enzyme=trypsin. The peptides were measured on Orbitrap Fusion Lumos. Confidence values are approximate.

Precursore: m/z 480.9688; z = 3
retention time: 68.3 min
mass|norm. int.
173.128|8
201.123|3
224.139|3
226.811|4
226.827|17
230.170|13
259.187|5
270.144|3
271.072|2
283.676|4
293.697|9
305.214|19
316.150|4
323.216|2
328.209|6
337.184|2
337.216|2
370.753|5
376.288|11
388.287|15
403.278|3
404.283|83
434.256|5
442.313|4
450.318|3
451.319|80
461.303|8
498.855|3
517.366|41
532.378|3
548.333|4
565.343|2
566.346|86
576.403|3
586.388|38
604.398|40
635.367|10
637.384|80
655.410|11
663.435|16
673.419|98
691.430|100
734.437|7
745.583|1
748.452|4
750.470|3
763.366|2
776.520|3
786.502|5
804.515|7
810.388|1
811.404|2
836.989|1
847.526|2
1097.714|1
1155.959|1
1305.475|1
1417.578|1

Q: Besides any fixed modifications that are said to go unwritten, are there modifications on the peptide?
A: Yes, modified as follows: a TMTpro tag on the N-terminus and a TMTpro tag on K8.

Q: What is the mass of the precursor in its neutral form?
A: The calculation (m/z − 1.00728) × 3 returns 1439.885 Da.

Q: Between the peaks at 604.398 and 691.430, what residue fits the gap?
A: The residue mass of serine (S) is 87.032, which matches the gap of 87.032.

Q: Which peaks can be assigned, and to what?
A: 451.319 y1 +K[TMTpro] | 566.346 y2 +D | 283.676 y2++ | 637.384 y3 +A | 750.470 y4 +I | 404.283 b1 +[TMTpro]-V | 517.366 b2 +L | 604.398 b3 +S | 691.430 b4 +S | 804.515 b5 +I | 548.333 y2-H2O | 586.388 b3-H2O | 673.419 b4-H2O | 786.502 b5-H2O | 376.288 a1 | 576.403 a3 | 663.435 a4 | 776.520 a5 | 173.128 internal LS-CO | 201.123 internal LS | 305.214 whole tag

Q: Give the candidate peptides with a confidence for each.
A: [TMTpro]-VLSSIADK[TMTpro]
Posterior probability: 99%
Lower-ranked matches: none close

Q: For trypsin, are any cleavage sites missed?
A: There are none.

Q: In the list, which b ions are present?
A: b1, b2, b3, b4 and b5.

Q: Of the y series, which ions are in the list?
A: y1, y2, y3 and y4.